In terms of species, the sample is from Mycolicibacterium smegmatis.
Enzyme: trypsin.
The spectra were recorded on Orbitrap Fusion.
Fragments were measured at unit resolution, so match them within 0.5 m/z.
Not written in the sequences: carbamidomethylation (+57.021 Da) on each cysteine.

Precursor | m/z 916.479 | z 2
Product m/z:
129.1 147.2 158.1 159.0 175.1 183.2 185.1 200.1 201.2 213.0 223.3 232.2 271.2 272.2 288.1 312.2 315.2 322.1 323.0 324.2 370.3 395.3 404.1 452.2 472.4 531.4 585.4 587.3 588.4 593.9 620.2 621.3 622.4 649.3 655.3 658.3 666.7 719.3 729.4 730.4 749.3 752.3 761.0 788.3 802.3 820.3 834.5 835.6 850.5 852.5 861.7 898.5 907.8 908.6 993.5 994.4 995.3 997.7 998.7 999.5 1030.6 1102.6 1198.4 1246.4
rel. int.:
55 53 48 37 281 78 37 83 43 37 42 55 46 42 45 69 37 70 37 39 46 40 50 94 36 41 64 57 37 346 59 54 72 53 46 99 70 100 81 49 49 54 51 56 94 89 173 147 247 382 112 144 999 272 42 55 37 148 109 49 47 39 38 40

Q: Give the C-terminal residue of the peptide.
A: Arginine (R)

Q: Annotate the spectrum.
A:
| m/z | ion |
|---|---|
| 158.1 | y1-NH3 |
| 175.1 | y1 |
| 200.1 | a2 |
| 271.2 | y2-NH3 |
| 288.1 | y2 |
| 312.2 | b3-NH3 |
| 370.3 | y3-NH3 |
| 531.4 | b5 |
| 593.9 | y10 2+ |
| 802.3 | b7 |
| 852.5 | y15 2+ |
| 898.5 | y8-NH3 |
| 907.8 | precursor-H2O 2+ |
| 1030.6 | y9 |

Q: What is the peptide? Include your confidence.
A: QVTTTDRDESQALVLR
Estimated probability: 99%

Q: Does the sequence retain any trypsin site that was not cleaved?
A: Cleavage was missed after R7, for a total of 1.

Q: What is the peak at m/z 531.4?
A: The peak at m/z 531.4 comes from b5, that is, the first 5 residues (QVTTT), charge 1+.

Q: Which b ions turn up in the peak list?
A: b5 and b7.

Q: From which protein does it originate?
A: ThiF family protein (MSMEG_2198, A0QUG4), residues 686 to 701.